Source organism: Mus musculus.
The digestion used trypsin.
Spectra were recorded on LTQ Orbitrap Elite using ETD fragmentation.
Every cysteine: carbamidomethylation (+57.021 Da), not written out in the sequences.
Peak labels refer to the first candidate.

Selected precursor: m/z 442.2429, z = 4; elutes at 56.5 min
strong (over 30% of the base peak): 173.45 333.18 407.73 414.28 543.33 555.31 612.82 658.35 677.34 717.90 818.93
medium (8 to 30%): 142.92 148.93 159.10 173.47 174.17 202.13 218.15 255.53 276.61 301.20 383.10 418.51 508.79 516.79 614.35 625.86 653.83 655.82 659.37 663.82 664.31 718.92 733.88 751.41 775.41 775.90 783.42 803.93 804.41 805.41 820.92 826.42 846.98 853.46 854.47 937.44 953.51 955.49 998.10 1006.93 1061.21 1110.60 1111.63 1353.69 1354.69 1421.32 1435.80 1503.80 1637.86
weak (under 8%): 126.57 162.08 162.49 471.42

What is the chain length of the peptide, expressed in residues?
Its length is 16 residues.

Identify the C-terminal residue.
K, that is, lysine.

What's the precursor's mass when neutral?
From (m/z − 1.00728) × 4 we get 1764.942 Da.

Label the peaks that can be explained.
z2 at 202.13; c2 at 218.15; z3 at 301.20; c3 at 333.18; z7^2+ at 407.73; z4 at 414.28; z9^2+ at 508.79; z5 at 543.33; c10^2+ at 555.31; c11^2+ at 612.82; c6 at 614.35; z6 at 658.35; z6+H at 659.37; c12^2+ at 677.34; z13^2+ at 717.90; c13^2+ at 733.88; c7 at 751.41; z14^2+ at 775.41; c14^2+ at 783.42; c15^2+ at 818.93; c9 at 953.51; c12 at 1353.69; z13+H at 1435.80

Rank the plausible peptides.
VTDAPIHTTRDELVAK
Confidence in the match: 99%
Competing matches: n/a

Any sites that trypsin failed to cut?
No cut occurred after R10, so the count is 1.

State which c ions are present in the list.
c2, c3, c6, c7, c9, c10, c11, c12, c13, c14 and c15.

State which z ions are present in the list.
z2, z3, z4, z5, z6, z7, z9, z13 and z14.